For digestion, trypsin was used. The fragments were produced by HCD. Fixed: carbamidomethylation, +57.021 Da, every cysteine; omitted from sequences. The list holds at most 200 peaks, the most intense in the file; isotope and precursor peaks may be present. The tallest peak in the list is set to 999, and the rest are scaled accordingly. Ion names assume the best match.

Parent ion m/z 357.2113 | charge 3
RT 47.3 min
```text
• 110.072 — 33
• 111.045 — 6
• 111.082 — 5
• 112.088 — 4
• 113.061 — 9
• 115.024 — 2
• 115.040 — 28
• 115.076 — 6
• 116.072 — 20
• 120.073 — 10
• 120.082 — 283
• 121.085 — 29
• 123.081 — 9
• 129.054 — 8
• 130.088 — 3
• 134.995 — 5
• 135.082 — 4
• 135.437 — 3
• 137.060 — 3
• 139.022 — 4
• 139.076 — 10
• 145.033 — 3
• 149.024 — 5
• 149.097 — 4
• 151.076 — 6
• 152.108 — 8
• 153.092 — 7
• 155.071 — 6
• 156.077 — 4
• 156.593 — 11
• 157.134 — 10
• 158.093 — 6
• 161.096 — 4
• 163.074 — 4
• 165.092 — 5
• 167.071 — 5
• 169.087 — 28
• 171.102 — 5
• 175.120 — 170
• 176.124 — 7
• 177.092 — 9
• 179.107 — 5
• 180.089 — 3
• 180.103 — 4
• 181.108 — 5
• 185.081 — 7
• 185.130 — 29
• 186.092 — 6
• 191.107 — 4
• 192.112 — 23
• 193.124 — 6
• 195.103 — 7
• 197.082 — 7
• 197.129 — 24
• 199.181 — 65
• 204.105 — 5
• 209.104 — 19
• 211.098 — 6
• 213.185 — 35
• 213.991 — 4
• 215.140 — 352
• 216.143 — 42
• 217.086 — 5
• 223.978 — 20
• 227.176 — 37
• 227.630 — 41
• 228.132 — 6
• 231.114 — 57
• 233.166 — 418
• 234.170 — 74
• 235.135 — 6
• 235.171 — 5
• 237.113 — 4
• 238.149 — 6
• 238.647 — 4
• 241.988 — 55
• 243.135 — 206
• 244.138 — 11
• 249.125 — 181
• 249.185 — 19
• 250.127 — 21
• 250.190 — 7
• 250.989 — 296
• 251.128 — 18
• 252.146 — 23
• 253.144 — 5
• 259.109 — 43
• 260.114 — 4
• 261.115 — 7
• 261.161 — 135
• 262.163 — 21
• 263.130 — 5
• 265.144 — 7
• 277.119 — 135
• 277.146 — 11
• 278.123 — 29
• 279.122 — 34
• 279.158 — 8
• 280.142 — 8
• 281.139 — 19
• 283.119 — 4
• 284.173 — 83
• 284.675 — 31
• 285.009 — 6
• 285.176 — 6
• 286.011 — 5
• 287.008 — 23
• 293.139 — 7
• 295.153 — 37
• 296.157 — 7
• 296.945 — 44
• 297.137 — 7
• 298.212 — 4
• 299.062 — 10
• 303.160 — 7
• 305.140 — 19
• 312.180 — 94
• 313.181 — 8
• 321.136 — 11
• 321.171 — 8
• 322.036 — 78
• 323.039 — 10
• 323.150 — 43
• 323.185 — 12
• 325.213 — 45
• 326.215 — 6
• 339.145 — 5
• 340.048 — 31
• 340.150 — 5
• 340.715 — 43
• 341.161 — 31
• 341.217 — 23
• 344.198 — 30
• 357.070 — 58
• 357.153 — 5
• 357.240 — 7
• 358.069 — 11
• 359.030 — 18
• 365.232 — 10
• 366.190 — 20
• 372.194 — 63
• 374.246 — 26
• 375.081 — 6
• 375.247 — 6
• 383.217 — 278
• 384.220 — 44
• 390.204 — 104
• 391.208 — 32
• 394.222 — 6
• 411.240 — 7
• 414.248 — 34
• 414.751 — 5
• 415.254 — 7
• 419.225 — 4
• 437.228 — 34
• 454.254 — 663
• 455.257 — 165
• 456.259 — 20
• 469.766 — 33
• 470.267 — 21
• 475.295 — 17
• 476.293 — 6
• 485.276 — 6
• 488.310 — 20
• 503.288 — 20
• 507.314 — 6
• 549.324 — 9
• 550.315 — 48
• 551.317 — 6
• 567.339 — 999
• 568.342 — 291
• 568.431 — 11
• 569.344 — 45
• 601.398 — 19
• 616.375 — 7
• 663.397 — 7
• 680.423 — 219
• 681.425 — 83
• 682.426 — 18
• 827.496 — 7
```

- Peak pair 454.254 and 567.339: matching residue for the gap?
  Between the peaks lies a gap of 113.085, matching leucine or isoleucine (L/I), for which the residue mass is 113.084.

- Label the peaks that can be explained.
    175.120 y1
  312.180 y2
  156.593 y2^2
  383.217 y3
  192.112 y3^2
  454.254 y4
  227.630 y4^2
  567.339 y5
  284.173 y5^2
  680.423 y6
  340.715 y6^2
  827.496 y7
  414.248 y7^2
  243.135 b2
  390.204 b3
  503.288 b4
  616.375 b5
  158.093 y1-NH3
  295.153 y2-NH3
  366.190 y3-NH3
  437.228 y4-NH3
  550.315 y5-NH3
  663.397 y6-NH3
  469.766 y8-H2O^2
  372.194 b3-H2O
  485.276 b4-H2O
  215.140 a2
  475.295 a4
  157.134 LA-CO internal
  181.108 AH-CO internal
  185.130 LA internal
  199.181 IL-CO internal
  209.104 AH internal
  227.176 IL internal
  233.166 FI-CO internal
  249.125 EF-CO internal
  259.109 EF-H2O internal
  261.161 FI internal
  277.119 EF internal
  280.142 AAH internal
  298.212 ILA internal
  374.246 FIL internal
  110.072 Imm-H
  112.088 Imm-R-NH3
  120.082 Imm-F
  121.085 Imm-F M+1
  176.124 y1 M+1
  216.143 a2 M+1
  228.132 y4^2 M+1
  234.170 FI-CO internal M+1
  235.171 FI-CO internal M+2
  244.138 b2 M+1
  250.127 EF-CO internal M+1
  260.114 EF-H2O internal M+1
  262.163 FI internal M+1
  278.123 EF internal M+1
  284.675 y5^2 M+1
  285.176 y5^2 M+2
  296.157 y2-NH3 M+1
  313.181 y2 M+1
  341.217 y6^2 M+1
  375.247 FIL internal M+1
  384.220 y3 M+1
  391.208 b3 M+1
  414.751 y7^2 M+1
  455.257 y4 M+1
  456.259 y4 M+2
  470.267 y8-H2O^2 M+1
  551.317 y5-NH3 M+1
  568.342 y5 M+1
  569.344 y5 M+2
  681.425 y6 M+1
  682.426 y6 M+2

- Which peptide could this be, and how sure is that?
  LEFILAAHR
Reliability: near certain

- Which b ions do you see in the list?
  b2, b3, b4 and b5.

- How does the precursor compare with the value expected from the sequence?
  Theory gives m/z 357.2099; the error is then +3.8 ppm.

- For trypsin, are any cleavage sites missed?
  No, none.

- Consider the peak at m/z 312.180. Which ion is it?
  Ion: y2. m/z: 312.180. Corresponds to the last 2 residues (HR), charge 1+.